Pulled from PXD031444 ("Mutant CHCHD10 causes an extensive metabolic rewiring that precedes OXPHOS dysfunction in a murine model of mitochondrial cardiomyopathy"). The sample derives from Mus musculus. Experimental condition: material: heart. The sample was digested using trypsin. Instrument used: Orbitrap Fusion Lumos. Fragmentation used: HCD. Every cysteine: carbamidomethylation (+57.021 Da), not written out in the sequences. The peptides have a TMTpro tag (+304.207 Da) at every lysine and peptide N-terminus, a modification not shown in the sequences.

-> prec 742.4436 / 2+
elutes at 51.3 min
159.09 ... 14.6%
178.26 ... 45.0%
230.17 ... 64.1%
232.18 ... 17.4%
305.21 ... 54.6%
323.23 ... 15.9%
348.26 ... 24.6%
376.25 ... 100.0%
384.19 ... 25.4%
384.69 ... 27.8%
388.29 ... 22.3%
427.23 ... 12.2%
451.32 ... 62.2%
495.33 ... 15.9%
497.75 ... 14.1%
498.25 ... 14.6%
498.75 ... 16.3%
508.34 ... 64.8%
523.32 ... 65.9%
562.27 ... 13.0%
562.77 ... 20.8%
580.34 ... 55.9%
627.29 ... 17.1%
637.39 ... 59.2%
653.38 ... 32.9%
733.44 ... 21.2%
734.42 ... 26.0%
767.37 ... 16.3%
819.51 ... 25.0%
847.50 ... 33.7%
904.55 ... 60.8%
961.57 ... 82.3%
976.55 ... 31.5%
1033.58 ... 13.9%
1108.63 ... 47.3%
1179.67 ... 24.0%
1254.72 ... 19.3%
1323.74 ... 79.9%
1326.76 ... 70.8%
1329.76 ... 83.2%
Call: AFGPGIEGK, 0.99
Chemical formula: C56[13C]14H112N12[15N]4O18
Matched intensity: 56%
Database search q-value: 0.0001
Protein match: Filamin-B (Flnb, Q80X90)
Residues: 1233-1241
Organism: Mus musculus
Measured neutral mass: 1482.873 Da
Fragment assignments:
intact tag 305.21
a1 348.26
b1 376.25
y1 451.32
a2 495.33
y2 508.34
b2 523.32
b3 580.34
y3 637.39
p-H2O(2+) 733.44
b5 734.42
a6 819.51
b6 847.50
y6 904.55
y7 961.57
b7 976.55
b8 1033.58
y8 1108.63